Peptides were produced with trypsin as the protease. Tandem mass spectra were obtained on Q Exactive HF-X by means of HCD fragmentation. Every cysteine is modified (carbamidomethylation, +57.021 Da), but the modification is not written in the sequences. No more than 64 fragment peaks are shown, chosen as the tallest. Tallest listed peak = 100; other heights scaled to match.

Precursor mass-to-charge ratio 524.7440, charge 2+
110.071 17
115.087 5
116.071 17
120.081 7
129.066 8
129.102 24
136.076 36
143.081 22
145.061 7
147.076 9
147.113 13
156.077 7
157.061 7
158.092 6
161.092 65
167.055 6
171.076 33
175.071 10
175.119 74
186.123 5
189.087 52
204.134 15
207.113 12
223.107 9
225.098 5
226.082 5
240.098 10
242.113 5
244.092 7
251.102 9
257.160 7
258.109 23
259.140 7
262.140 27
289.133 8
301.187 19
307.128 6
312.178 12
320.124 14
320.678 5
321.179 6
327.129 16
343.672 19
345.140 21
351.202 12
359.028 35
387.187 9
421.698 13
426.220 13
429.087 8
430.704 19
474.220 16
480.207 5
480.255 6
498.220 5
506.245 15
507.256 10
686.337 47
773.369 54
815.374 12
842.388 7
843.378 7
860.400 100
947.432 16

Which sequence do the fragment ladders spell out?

At charge 2+, a precursor m/z of 524.7440 gives a neutral mass of 1047.473 Da.

y-ion series, C-terminus onward, starting at 19.018 (water plus a proton):
y1 175.119: +156.101 = R
y2 312.178: +137.059 = H
y3 426.220: +114.042 = N
y5 686.337: +260.117 = tentatively L/I + M(+15.99), or P + Y, order unknown
y6 773.369: +87.032 = S
y7 860.400: +87.031 = S
y8 947.432: +87.032 = S
Intact peptide (MH+) less the final y ion: 101.05 = T

The steps fix TSSS(260.117 Da)NHR, where a mass stands for residues that they leave open.

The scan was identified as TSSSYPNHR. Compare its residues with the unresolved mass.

YP accounts for the 260.117 gap (calc. 260.116).
The whole peptide comes to 1047.473 Da, against 1047.473 measured.

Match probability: 0.99
Assignments: 175.119 -> y1; 312.178 -> y2; 426.220 -> y3; 262.140 -> y4++; 686.337 -> y5; 343.672 -> y5++; 773.369 -> y6; 387.187 -> y6++; 860.400 -> y7; 430.704 -> y7++; 947.432 -> y8; 474.220 -> y8++; 189.087 -> b2; 158.092 -> y1-NH3; 506.245 -> y4-NH3; 842.388 -> y7-H2O; 843.378 -> y7-NH3; 421.698 -> y7-H2O++; 171.076 -> b2-H2O; 258.109 -> b3-H2O; 345.140 -> b4-H2O; 161.092 -> a2; 147.076 -> internal SS-CO; 157.061 -> internal SS-H2O; 175.071 -> internal SS; 223.107 -> internal SY-CO; 251.102 -> internal SY; 110.071 -> Imm-H; 136.076 -> Imm-Y